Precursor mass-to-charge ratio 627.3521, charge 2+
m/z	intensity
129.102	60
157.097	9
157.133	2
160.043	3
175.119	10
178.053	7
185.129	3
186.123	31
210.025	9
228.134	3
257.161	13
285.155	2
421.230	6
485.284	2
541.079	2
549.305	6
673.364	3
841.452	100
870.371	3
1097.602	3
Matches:
* GVAGKPAAQALDR, probability 99%
Chemical formula: C53H92N18O17
Share of listed intensity explained: 91%
Bond coverage: 6 of 12
From protein: Serine hydroxymethyltransferase (glyA, A0A9R0P762)
Position in protein: 327-339
Species: Amycolatopsis mediterranei
Order not shown by the fragments: G1-V2, P6-A7, A8-D12
Peak identities: [(841.452, "y(8)"), (129.102, "a(2)"), (186.123, "internal GK"), (257.161, "a(4)"), (175.119, "y(1)"), (157.097, "b(2)"), (549.305, "y(11)(2+)"), (421.230, "y(8)(2+)"), (228.134, "b(3)"), (185.129, "internal AL"), (1097.602, "y(11)"), (673.364, "y(6)"), (157.133, "internal AL-CO"), (285.155, "b(4)")]

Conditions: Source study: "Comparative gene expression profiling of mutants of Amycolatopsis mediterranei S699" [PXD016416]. The sample material stems from Amycolatopsis mediterranei S699. Conditions of this sample: material: cells. Enzymatic digestion was performed using trypsin. Data were collected on Q Exactive.